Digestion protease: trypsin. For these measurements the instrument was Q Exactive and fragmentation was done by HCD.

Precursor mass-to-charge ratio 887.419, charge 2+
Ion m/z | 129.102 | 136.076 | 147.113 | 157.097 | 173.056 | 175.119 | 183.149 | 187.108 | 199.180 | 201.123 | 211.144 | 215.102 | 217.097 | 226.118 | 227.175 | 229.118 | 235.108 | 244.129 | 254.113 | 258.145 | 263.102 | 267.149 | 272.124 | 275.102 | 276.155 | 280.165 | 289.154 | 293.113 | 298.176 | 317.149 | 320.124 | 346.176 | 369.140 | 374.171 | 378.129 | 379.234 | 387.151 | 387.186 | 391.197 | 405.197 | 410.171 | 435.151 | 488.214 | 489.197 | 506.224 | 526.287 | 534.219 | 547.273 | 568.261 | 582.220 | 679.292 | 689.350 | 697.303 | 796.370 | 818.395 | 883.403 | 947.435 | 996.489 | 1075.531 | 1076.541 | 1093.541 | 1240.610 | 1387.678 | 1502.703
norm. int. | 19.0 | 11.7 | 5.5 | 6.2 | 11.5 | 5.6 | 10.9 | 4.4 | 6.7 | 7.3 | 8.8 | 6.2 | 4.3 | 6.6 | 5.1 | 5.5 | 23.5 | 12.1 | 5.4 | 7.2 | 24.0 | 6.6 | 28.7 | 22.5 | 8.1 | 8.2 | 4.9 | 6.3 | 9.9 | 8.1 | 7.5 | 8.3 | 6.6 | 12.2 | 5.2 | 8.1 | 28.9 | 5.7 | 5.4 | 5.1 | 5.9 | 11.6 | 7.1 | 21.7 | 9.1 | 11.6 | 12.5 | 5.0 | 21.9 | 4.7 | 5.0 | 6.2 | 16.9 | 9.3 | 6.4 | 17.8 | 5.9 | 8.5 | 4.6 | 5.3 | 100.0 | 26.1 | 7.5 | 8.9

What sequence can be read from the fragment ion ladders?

The precursor is at m/z 887.419, its charge is 2+, and its neutral mass is 1772.823 Da.

Beginning at water plus a proton (19.018), read the y ions from the C-terminus:
y1 147.113: +128.095 = K
y2 276.155: +129.042 = E
y3 405.197: +129.042 = E
y4 568.261: +163.064 = Y
y5 697.303: +129.042 = E
y6 796.370: +99.067 = V
y7 883.403: +87.033 = S
y8 996.489: +113.086 = L/I
y9 1093.541: +97.052 = P
y10 1240.610: +147.069 = F
y11 1387.678: +147.068 = F
y12 1502.703: +115.025 = D
Whole peptide (MH+) minus the last y ion: 271.13 = a gap that could be D + R

b series | from N-terminus | start H+ (1.007):
b2 173.056: +172.049 = a gap that could be D + G
b3 272.124: +99.068 = V
b4 387.151: +115.027 = D
b5 534.219: +147.068 = F

Together the steps give <172.049>VDFFPLSVEYEEK, with each open stretch written as its mass. L is written for L/I.

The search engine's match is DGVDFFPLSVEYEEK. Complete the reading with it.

172.049 = DG (calculated 172.048)
Whole peptide: calculated 1772.814 Da, measured 1772.823.

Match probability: 0.99
Marked peaks: 147.113 [y1]; 276.155 [y2]; 405.197 [y3]; 568.261 [y4]; 697.303 [y5]; 796.370 [y6]; 883.403 [y7]; 996.489 [y8]; 1093.541 [y9]; 547.273 [y9^2+]; 1240.610 [y10]; 1387.678 [y11]; 1502.703 [y12]; 173.056 [b2]; 272.124 [b3]; 387.151 [b4]; 534.219 [b5]; 129.102 [y1-H2O]; 258.145 [y2-H2O]; 387.186 [y3-H2O]; 679.292 [y5-H2O]; 1075.531 [y9-H2O]; 254.113 [b3-H2O]; 369.140 [b4-H2O]; 244.129 [a3]; 506.224 [a5]; 157.097 [int GV]; 183.149 [int PL-CO]; 187.108 [int SV]; 201.123 [int LS]; 211.144 [int PL]; 215.102 [int VD]; 229.118 [int VE]; 235.108 [int DF-CO]; 263.102 [int DF]; 275.102 [int EY-H2O]; 280.165 [int PLS-H2O]; 293.113 [int EY]; 298.176 [int PLS]; 410.171 [int DFF]; 526.287 [int PLSVE]; 689.350 [int PLSVEY]; 136.076 [Imm-Y]; 1076.541 [y9-H2O isotope]